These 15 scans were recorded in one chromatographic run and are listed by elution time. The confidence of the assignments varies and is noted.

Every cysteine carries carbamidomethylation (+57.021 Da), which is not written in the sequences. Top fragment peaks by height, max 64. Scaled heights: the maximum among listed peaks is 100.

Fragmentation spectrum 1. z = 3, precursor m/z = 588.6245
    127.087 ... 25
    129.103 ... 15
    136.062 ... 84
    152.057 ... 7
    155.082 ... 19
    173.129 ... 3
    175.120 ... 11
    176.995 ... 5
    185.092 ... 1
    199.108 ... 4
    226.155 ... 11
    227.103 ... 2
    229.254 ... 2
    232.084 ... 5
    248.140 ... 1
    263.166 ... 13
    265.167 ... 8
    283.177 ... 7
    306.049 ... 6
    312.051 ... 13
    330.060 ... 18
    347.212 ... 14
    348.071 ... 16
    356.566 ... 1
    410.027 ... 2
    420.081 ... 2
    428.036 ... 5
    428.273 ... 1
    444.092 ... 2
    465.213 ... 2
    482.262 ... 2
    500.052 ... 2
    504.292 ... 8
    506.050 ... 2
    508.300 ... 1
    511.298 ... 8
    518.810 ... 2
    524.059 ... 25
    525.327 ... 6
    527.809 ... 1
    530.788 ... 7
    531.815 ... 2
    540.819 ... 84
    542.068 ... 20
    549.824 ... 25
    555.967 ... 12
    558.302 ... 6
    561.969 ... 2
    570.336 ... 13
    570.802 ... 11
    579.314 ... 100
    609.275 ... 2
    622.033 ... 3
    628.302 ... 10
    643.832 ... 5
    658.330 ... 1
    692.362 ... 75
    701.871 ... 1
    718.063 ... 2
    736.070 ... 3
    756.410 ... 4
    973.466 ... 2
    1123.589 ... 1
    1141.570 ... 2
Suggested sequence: GPKPEPPGSGS(ph)PAPPRR (0.75); alternatively GPKPEPPGS(ph)GSPAPPRR (0.20)
Peaks accounted for, assuming the first:
175.120	y1
428.273	y3
525.327	y4
263.166	y4^2
347.212	y6^2
628.302	y12^2
155.082	b2
283.177	b3
508.300	y4-17
482.262	y10-98^2
530.788	y11-98^2
579.314	y12-98^2
643.832	y13-98^2
692.362	y14-98^2
756.410	y15-98^2
265.167	b3-18
1141.570	b13-98
127.087	a2
555.967	precursor-98^3
199.108	int(PE-28)
226.155	int(PK)
227.103	int(PE)

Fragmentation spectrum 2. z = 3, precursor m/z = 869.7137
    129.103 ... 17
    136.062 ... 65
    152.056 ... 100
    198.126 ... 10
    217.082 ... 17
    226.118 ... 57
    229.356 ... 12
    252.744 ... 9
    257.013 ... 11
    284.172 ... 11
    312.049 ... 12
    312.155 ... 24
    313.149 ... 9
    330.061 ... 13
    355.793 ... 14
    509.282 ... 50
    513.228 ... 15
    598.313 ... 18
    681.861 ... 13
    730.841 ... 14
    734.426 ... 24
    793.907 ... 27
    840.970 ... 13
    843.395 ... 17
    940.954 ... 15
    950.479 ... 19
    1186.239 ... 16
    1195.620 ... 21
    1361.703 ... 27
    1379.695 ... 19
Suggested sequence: DTLSNPQS(ph)PQPS(ph)PYNSPKPQHK (0.60); alternatively DTLS(ph)NPQSPQPS(ph)PYNSPKPQHK (0.25)
Peaks accounted for, assuming the first:
284.172	y2
509.282	y4
734.426	y6
1195.620	y10
598.313	y10^2
217.082	b2
129.103	y1-18
1361.703	y12-98
793.907	y14-98^2
312.155	b3-18
513.228	b5-18

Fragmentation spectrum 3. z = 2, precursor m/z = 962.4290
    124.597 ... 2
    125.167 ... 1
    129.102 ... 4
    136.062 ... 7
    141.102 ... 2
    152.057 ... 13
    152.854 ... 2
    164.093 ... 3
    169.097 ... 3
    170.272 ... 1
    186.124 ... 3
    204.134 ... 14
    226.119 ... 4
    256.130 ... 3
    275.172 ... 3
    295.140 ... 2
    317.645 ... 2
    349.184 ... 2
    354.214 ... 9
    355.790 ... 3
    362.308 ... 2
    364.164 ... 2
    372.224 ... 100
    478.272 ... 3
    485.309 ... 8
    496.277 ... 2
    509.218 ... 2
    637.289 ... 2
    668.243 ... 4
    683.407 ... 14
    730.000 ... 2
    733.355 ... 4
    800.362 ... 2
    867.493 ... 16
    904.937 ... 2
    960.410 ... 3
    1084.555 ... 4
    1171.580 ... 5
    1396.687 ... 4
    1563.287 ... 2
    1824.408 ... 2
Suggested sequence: VSSSS(ph)PQSGCPSPTIPAGK (0.90); alternatively VS(ph)SSSPQSGCPSPTIPAGK (0.05)
Peaks accounted for, assuming the first:
204.134	y2
275.172	y3
372.224	y4
485.309	y5
683.407	y7
867.493	y9
1084.555	y11
1171.580	y12
1396.687	y14
129.102	y1-18
186.124	y2-18
354.214	y4-18
733.355	y15-98^2
169.097	b2-18
256.130	b3-18
226.119	int(PQ)
496.277	int(PSPTI)

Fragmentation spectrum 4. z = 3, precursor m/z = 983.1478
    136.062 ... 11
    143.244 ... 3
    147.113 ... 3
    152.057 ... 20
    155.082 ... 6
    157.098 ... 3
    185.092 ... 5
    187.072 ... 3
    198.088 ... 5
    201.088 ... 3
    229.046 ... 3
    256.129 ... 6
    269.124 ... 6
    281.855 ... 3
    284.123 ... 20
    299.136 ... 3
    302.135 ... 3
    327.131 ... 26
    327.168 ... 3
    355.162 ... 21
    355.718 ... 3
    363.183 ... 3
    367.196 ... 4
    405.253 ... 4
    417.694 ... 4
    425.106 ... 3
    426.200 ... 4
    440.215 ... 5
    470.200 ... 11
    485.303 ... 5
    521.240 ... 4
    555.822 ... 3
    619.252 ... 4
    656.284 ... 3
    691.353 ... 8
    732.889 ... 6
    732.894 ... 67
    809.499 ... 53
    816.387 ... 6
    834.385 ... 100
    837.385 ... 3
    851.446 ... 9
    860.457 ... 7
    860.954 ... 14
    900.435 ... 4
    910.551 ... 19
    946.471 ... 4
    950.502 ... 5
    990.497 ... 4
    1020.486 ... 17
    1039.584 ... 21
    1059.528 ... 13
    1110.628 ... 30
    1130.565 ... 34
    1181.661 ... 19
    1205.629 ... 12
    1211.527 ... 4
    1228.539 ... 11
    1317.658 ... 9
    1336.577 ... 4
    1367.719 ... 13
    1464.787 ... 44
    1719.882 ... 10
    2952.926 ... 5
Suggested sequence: S(ph)AGELPAAHTAAAPGTPGEAAETPARPGLAK (0.99)
Peaks accounted for:
147.113	y1
485.303	y5
809.499	y8
405.253	y8^2
910.551	y9
1039.584	y10
1110.628	y11
555.822	y11^2
1181.661	y12
1367.719	y14
1464.787	y15
732.894	y15^2
1719.882	y18
860.457	y18^2
1205.629	y26^2
425.106	b4
1228.539	b13
851.446	y18-18^2
198.088	b3-98
327.131	b4-98
440.215	b5-98
1059.528	b12-98
1130.565	b13-98
950.502	precursor-98^3
155.082	int(PG)
187.072	int(GE)
201.088	int(EA)
256.129	int(PGT)
284.123	int(PGE)
302.135	int(AET)
327.168	int(APGT)
355.162	int(PGEA)
426.200	int(PGEAA)
860.954	y18^2 13C

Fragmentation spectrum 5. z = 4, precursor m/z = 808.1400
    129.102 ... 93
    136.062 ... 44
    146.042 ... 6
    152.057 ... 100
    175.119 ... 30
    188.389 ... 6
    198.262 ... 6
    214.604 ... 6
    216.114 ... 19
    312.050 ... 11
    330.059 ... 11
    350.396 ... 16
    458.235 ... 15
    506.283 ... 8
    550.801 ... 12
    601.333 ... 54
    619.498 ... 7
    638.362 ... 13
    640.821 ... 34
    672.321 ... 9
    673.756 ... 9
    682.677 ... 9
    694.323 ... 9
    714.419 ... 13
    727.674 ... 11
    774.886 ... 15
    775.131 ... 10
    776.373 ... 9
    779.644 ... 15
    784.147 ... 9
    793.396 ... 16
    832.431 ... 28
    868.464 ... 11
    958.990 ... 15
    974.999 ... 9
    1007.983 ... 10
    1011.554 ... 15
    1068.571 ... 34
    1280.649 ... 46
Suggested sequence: QGRPSPTS(ph)PVKPSS(ph)PASKPDGPAELPLTDR (0.35); alternatively QGRPS(ph)PTSPVKPSS(ph)PASKPDGPAELPLTDR (0.35); alternatively QGRPSPTS(ph)PVKPS(ph)SPASKPDGPAELPLTDR (0.05); alternatively QGRPS(ph)PTSPVKPS(ph)SPASKPDGPAELPLTDR (0.05)
Peaks accounted for, assuming the first:
175.119	y1
601.333	y5
714.419	y6
1011.554	y9
506.283	y9^2
1068.571	y10
1280.649	y12
640.821	y12^2
832.431	y16^2
1007.983	y19^2
672.321	y19^3
958.990	y19-98^2
793.396	b8-98
974.999	b19-98^2

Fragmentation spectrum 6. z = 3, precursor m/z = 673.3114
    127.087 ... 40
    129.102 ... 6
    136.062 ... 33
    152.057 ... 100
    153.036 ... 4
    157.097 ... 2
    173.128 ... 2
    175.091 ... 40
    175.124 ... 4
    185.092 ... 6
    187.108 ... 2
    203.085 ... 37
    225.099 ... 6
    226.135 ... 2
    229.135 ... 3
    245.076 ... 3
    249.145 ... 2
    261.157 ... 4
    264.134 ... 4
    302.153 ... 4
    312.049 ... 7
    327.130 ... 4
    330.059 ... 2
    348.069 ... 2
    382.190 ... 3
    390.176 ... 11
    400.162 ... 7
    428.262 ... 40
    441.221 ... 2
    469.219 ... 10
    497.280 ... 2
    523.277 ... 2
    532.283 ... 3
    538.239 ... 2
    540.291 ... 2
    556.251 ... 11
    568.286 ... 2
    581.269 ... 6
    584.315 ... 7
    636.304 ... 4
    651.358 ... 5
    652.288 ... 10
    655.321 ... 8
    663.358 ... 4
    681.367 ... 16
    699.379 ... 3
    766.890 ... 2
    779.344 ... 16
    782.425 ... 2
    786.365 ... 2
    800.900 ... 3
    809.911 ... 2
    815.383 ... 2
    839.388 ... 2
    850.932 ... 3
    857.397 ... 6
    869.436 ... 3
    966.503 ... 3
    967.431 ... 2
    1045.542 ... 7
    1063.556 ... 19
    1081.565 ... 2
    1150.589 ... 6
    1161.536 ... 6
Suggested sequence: AMVSPFHSPPSTPSS(ph)PGVR (0.95)
Peaks accounted for:
428.262	y4
779.344	y7
390.176	y7^2
967.431	y9
1161.536	y11
581.269	y11^2
815.383	y15^2
203.085	b2
302.153	b3
857.397	b8
497.280	y5-98
249.145	y5-98^2
584.315	y6-98
681.367	y7-98
782.425	y8-98
966.503	y10-98
1063.556	y11-98
532.283	y11-98^2
1150.589	y12-98
809.911	y16-98^2
839.388	b8-18
175.091	a2
129.102	int(GV-28)
157.097	int(GV)
185.092	int(SP)
187.108	int(VS)
225.099	int(HS)
382.190	int(PFH)
469.219	int(SPFH)

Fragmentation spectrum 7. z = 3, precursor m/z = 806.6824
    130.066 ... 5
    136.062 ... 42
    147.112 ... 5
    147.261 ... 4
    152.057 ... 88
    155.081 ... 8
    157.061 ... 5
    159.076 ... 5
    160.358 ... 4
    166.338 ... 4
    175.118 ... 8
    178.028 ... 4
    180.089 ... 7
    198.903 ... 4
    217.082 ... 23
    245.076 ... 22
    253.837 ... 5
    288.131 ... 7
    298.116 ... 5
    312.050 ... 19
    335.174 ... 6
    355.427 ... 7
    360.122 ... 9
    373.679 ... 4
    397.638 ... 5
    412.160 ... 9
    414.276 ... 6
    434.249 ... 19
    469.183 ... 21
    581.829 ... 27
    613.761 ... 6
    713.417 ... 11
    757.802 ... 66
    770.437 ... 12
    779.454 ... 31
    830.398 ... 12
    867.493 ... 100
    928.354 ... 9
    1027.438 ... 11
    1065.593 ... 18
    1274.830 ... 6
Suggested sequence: DEEQS(ph)EADAGSGPPTPGPTTLGPK (0.60); alternatively DEEQSEADAGS(ph)GPPTPGPTTLGPK (0.30)
Peaks accounted for, assuming the first:
147.112	y1
414.276	y4
713.417	y7
770.437	y8
867.493	y9
434.249	y9^2
1065.593	y11
581.829	y12^2
245.076	b2
217.082	a2

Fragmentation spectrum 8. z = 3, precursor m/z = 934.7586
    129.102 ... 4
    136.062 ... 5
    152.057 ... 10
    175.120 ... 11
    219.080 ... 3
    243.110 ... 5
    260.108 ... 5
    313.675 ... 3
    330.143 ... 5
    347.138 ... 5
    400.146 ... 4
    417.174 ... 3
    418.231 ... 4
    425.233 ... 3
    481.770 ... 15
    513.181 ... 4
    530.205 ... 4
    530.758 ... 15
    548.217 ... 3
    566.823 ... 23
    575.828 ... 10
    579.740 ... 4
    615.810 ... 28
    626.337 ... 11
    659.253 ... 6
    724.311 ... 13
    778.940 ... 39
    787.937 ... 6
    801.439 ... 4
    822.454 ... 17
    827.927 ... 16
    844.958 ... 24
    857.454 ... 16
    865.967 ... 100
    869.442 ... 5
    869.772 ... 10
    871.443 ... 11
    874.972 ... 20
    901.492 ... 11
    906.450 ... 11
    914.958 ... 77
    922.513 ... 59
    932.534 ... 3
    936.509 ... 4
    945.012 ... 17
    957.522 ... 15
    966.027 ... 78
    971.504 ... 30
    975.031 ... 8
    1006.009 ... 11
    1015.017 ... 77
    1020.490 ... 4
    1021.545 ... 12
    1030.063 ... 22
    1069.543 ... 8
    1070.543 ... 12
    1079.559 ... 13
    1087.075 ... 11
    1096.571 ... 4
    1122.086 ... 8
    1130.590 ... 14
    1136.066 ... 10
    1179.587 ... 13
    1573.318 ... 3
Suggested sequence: AGMSSNQSISSPVLDAVPRT(ph)PS(ph)RER (0.98)
Peaks accounted for:
175.120	y1
724.311	y5
579.740	y8^2
1020.490	y17^2
260.108	b3
347.138	b4
548.217	b6
626.337	y5-98
313.675	y5-98^2
530.758	y8-98^2
615.810	y10-98^2
827.927	y14-98^2
871.443	y15-98^2
914.958	y16-98^2
971.504	y17-98^2
1015.017	y18-98^2
1136.066	y20-98^2
1179.587	y21-98^2
530.205	b6-18
659.253	b7-17
330.143	int(SNQ)
417.174	int(SSNQ)

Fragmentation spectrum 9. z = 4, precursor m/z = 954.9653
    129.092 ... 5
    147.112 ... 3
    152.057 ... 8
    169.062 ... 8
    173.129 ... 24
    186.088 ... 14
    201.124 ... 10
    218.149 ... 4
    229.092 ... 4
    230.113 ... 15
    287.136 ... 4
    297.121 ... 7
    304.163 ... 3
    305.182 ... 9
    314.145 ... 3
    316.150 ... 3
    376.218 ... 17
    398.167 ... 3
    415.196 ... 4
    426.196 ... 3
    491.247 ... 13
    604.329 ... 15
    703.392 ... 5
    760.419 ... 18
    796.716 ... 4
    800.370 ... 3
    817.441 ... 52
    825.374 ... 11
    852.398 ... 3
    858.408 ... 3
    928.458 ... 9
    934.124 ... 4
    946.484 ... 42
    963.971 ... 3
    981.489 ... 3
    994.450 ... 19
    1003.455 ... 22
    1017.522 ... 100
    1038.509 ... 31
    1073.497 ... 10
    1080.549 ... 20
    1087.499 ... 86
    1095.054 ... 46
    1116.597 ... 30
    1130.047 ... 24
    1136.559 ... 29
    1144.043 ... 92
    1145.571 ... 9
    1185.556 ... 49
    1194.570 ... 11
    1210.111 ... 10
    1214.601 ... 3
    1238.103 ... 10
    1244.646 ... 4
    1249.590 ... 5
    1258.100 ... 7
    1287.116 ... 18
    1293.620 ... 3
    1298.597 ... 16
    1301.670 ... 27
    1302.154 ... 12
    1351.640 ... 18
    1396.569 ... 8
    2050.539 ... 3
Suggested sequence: SLDGAAAVDSADRS(ph)PRPTSAPAITQGQVAEGGVLDASAK (0.75); alternatively SLDGAAAVDS(ph)ADRSPRPTSAPAITQGQVAEGGVLDASAK (0.20)
Peaks accounted for, assuming the first:
147.112	y1
218.149	y2
305.182	y3
376.218	y4
491.247	y5
604.329	y6
703.392	y7
760.419	y8
817.441	y9
946.484	y10
1017.522	y11
1116.597	y12
1244.646	y13
1301.670	y14
201.124	b2
316.150	b3
800.370	b9
1396.569	b14
825.374	b16^2
1003.455	b20^2
1087.499	b22^2
1144.043	b23^2
1194.570	b24^2
796.716	b24^3
1287.116	b26^2
858.408	b26^3
934.124	b28^3
928.458	y10-18
426.196	b5-18
1298.597	b14-98
994.450	b20-18^2
1038.509	b22-98^2
1095.054	b23-98^2
1145.571	b24-98^2
1185.556	b24-18^2
1249.590	b25-18^2
1238.103	b26-98^2
1302.154	b27-98^2
173.129	a2
186.088	int(QG)
230.113	int(TQ)
287.136	int(TQG)
314.145	int(QGQ)
415.196	int(TQGQ)

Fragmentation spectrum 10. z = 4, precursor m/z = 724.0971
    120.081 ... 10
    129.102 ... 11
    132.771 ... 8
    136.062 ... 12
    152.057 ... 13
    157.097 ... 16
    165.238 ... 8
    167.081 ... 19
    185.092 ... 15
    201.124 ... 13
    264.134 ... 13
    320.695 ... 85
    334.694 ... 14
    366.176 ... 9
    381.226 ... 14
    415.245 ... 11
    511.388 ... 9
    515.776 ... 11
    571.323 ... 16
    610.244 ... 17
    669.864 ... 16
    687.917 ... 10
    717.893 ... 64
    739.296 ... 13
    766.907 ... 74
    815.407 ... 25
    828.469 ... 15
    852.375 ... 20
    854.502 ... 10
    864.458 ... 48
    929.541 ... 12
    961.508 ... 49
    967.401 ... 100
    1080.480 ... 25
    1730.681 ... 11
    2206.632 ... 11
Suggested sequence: EVHDELEDLPSPPPPLS(ph)PPPTTSPHK (0.90)
Peaks accounted for:
381.226	y3
864.458	y8
961.508	y9
815.407	y15^2
366.176	b3
610.244	b5
852.375	b7
967.401	b8
1080.480	b9
129.102	y1-18
515.776	y10-98^2
717.893	y14-98^2
201.124	a2
157.097	int(PS-28)
167.081	int(PS-18)
185.092	int(PS)

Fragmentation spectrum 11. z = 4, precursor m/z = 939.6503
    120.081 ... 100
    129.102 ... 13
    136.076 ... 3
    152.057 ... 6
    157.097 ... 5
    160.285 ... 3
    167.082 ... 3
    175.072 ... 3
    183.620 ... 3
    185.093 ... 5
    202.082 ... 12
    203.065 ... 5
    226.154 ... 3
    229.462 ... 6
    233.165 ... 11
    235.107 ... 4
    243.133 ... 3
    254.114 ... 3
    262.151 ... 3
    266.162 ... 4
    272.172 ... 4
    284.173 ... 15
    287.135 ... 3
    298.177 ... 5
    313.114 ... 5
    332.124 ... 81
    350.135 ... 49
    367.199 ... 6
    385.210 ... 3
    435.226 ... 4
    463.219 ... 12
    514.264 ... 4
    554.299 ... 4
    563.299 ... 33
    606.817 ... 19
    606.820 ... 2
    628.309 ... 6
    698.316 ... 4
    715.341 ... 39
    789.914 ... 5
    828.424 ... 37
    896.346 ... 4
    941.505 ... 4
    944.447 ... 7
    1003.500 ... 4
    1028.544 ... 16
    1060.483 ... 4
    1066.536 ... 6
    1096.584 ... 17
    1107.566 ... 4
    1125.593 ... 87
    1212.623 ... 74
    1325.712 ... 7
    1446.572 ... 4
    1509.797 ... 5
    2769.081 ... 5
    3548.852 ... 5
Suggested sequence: DSFIENS(ph)SSNCTSGSSKPNS(ph)PSISPSILSNTEHK (0.15); alternatively DSFIENSS(ph)SNCTSGSSKPNS(ph)PSISPSILSNTEHK (0.15); alternatively DSFIENSSS(ph)NCTSGSSKPNS(ph)PSISPSILSNTEHK (0.15); alternatively DSFIENSSSNCTS(ph)GSSKPNS(ph)PSISPSILSNTEHK (0.10)
Peaks accounted for, assuming the first:
284.173	y2
514.264	y4
628.309	y5
715.341	y6
828.424	y7
941.505	y8
1028.544	y9
1125.593	y10
563.299	y10^2
1212.623	y11
606.817	y11^2
1325.712	y12
1509.797	y14
944.447	y17^2
203.065	b2
350.135	b3
463.219	b4
129.102	y1-18
266.162	y2-18
698.316	y6-17
554.299	y10-18^2
789.914	y15-98^2
332.124	b3-18
175.072	a2
435.226	a4
157.097	int(PS-28)
167.082	int(PS-18)
185.093	int(PS)
202.082	int(SN)
226.154	int(KP)
235.107	int(SF)
243.133	int(IE)
298.177	int(PSI)
385.210	int(PSIS)
120.081	imm(F)

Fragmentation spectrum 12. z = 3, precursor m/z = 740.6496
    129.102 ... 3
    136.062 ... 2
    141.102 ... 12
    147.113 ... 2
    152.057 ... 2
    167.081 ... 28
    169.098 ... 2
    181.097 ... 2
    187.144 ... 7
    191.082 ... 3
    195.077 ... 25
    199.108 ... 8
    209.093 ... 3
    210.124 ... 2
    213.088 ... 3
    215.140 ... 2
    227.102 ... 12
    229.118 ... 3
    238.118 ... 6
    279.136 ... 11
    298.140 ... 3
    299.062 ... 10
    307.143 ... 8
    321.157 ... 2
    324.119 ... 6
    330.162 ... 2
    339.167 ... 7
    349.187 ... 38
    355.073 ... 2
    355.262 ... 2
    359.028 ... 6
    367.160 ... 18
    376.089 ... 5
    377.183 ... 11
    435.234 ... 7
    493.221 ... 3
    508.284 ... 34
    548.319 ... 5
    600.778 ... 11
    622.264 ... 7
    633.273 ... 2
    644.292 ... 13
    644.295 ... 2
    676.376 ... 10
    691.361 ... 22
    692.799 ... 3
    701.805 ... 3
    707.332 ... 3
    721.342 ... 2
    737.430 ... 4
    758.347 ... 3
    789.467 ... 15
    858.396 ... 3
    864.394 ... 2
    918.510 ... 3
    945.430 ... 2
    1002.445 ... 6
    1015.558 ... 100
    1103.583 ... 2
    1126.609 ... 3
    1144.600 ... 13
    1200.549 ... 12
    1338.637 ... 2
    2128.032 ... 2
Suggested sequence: (pyro)-QPS(ph)VETLDSPTGSHVEWCK (0.90); alternatively (pyro)-QPSVET(ph)LDSPTGSHVEWCK (0.05)
Peaks accounted for, assuming the first:
147.113	y1
307.143	y2
493.221	y3
622.264	y4
721.342	y5
858.396	y6
945.430	y7
1002.445	y8
1200.549	y10
600.778	y10^2
644.292	y11^2
701.805	y12^2
758.347	y13^2
209.093	b2
376.089	b3
129.102	y1-18
692.799	y12-18^2
864.394	y15-18^2
191.082	b2-18
377.183	b4-98
181.097	a2

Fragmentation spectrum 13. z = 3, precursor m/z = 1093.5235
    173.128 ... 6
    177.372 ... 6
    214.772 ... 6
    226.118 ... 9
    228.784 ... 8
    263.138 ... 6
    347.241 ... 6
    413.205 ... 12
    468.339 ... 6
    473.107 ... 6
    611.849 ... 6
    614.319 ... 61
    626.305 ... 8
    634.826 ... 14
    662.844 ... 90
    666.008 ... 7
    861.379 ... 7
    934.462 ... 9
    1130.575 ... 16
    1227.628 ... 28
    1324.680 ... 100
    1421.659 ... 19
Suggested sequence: SLTEISTDFDRSS(ph)PPLQPPPVNSLTTENR (0.25); alternatively S(ph)LTEISTDFDRSSPPLQPPPVNSLTTENR (0.10); alternatively SLTEISTDFDRS(ph)SPPLQPPPVNSLTTENR (0.10); alternatively SLTEIS(ph)TDFDRSSPPLQPPPVNSLTTENR (0.05)
Peaks accounted for, assuming the first:
934.462	y8
1130.575	y10
1227.628	y11
614.319	y11^2
1324.680	y12
662.844	y12^2
413.205	b4-18
1421.659	b13-98
173.128	a2
226.118	int(QP)

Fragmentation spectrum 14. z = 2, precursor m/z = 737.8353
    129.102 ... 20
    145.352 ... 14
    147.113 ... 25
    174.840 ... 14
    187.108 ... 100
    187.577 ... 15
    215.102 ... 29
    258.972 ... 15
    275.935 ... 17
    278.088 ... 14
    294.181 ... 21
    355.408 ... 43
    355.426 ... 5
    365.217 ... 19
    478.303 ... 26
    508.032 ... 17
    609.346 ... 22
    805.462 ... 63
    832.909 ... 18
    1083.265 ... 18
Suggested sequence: DVNSSS(ph)PVMLAFK (0.55); alternatively DVNS(ph)SSPVMLAFK (0.25); alternatively DVNSS(ph)SPVMLAFK (0.20)
Peaks accounted for, assuming the first:
147.113	y1
294.181	y2
365.217	y3
478.303	y4
609.346	y5
805.462	y7
215.102	b2
129.102	y1-18
187.108	a2

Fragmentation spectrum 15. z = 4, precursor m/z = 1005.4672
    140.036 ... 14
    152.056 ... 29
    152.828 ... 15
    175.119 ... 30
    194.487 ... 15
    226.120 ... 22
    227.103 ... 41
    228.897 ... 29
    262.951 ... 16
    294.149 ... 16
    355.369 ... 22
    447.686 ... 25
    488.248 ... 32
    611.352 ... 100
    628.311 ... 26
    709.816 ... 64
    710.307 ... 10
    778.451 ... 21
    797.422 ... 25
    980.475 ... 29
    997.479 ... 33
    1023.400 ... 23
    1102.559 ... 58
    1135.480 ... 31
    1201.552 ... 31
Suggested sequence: QSHFPETLGPPSASSPESPVLAASPEPWGPSPAAS(ph)PESR (0.60)
Peaks accounted for:
175.119	y1
488.248	y4
447.686	y8^2
1135.480	y11
709.816	y13^2
997.479	b9
628.311	y6-98
980.475	y10-98

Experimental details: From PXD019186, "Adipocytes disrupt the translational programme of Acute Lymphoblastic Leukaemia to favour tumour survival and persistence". Material from Homo sapiens was analysed. Digestion protease: trypsin. Instrument of acquisition: Q Exactive.